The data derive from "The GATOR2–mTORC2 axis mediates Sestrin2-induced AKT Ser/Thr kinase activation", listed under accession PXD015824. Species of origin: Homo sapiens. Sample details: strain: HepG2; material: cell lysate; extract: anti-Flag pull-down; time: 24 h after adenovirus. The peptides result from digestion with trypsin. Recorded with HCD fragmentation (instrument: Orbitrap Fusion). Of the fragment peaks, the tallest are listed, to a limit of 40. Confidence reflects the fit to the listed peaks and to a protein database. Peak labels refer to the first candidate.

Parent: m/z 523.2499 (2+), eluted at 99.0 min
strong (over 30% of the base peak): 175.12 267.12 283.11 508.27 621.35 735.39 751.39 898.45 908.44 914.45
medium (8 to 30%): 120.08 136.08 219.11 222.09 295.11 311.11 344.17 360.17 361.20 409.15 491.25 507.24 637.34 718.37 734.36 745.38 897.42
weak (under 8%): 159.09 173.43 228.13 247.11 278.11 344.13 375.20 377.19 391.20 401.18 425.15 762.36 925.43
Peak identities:
735.39 y(5)
621.35 y(4)
508.27 y(3)
283.11 a(2)
898.45 y(6)
175.12 y(1)
361.20 y(2)
136.08 imm(Y)
311.11 b(2)
491.25 y(3)-NH3
718.37 y(5)-NH3
344.17 y(2)-NH3
120.08 imm(F)
425.15 b(3)
278.11 int. YN
247.11 b(2)-CH4SO
375.20 int. NLF
391.20 int. YNL
228.13 int. NL
159.09 imm(W)
Sequence: M(+15.99)YNLFWR
Confidence: 99%
Also possible: nothing close
Theoretical neutral mass: 1044.4851 Da
Error: +0.1 ppm
Matched intensity: 49%
Cleavages seen: 6 of 6
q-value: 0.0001
Protein's organism: Homo sapiens